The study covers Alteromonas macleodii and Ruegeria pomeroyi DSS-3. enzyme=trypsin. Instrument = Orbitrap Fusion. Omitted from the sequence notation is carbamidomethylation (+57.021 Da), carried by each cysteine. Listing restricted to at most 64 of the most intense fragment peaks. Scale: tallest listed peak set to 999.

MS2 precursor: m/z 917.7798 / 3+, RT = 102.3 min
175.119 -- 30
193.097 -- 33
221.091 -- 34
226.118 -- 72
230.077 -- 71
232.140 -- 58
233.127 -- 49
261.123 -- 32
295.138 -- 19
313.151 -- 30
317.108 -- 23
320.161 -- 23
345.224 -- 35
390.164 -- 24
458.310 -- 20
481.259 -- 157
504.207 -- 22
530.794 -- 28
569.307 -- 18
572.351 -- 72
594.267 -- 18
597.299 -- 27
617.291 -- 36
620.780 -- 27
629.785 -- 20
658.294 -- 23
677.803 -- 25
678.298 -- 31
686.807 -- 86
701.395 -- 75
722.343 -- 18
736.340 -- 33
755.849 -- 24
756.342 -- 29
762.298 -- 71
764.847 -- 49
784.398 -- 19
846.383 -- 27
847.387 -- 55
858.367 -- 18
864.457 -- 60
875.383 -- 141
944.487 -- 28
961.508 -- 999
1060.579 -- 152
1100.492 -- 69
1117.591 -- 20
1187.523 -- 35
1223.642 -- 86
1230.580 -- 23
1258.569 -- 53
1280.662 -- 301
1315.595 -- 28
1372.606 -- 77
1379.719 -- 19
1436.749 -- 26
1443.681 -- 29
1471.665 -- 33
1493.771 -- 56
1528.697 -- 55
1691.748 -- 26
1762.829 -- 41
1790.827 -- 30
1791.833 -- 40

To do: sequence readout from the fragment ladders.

Precursor neutral mass is 2750.318 Da (m/z 917.7798, charge state 3+).

From a start of water plus a proton (19.018), the y ions read from the C-terminal end:
y1 175.119: +156.101 = R
y2 232.140: +57.021 = G
y3 345.224: +113.084 = L/I
y4 458.310: +113.086 = L/I
y5 572.351: +114.041 = N
y6 701.395: +129.044 = E
y7 864.457: +163.062 = Y
y8 961.508: +97.051 = P
y9 1060.579: +99.071 = V
y10 1223.642: +163.063 = Y
y11 1280.662: +57.020 = G
y12 1379.719: +99.057 = V
y13 1436.749: +57.030 = G
y14 1493.771: +57.022 = G
Between the last y ion and the whole peptide (MH+): 1257.55 = an unread stretch

b-ion ladder, read starting at the N-terminus, from a single proton (1.007):
b2 230.077: +229.070 = a mass that would fit D + N
b3 317.108: +87.031 = S
b ion 762.298: +445.190 = an unread stretch
b ion 875.383: +113.085 = L/I
b ion 1100.492: +225.109 = a mass that would fit P + Q
b ion 1187.523: +87.031 = S
b ion 1258.569: +71.046 = A
b ion 1315.595: +57.026 = G
b ion 1372.606: +57.011 = G
b ion 1471.665: +99.059 = V
b ion 1528.697: +57.032 = G
b ion 1691.748: +163.051 = Y
b ion 1790.827: +99.079 = V

These singly charged ions give only part of the sequence: <gap 229.070>S<gap 445.190>L<gap 225.109>SAGGVGYVPYENLLGR. Any L could be I.

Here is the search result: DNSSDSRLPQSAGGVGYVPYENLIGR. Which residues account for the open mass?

229.070: DN, 229.070 by calculation
445.190: SDSR, 445.192 by calculation
225.109: PQ, 225.111 by calculation
Calculated mass 2750.326 Da; observed 2750.318 Da.

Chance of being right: 99%
Peaks accounted for: [(175.119, "y1"), (232.140, "y2"), (345.224, "y3"), (458.310, "y4"), (572.351, "y5"), (701.395, "y6"), (864.457, "y7"), (961.508, "y8"), (481.259, "y8++"), (1060.579, "y9"), (530.794, "y9++"), (1223.642, "y10"), (1280.662, "y11"), (1379.719, "y12"), (1436.749, "y13"), (1493.771, "y14"), (230.077, "b2"), (317.108, "b3"), (762.298, "b7"), (875.383, "b8"), (1100.492, "b10"), (1187.523, "b11"), (594.267, "b11++"), (1258.569, "b12"), (629.785, "b12++"), (1315.595, "b13"), (658.294, "b13++"), (1372.606, "b14"), (686.807, "b14++"), (1471.665, "b15"), (736.340, "b15++"), (1528.697, "b16"), (764.847, "b16++"), (1691.748, "b17"), (846.383, "b17++"), (1790.827, "b18"), (944.487, "y8-NH3"), (620.780, "b12-H2O++"), (677.803, "b14-H2O++"), (678.298, "b14-NH3++"), (755.849, "b16-H2O++"), (756.342, "b16-NH3++"), (847.387, "a8"), (1443.681, "a15"), (1762.829, "a18"), (193.097, "internal-GY-CO"), (221.091, "internal-GY"), (226.118, "internal-PQ"), (233.127, "internal-PY-CO"), (261.123, "internal-PY"), (295.138, "internal-PQS-H2O"), (313.151, "internal-PQS"), (320.161, "internal-VGY"), (390.164, "internal-PYE"), (504.207, "internal-PYEN"), (617.291, "internal-PYENL"), (1791.833, "b18 iso1")]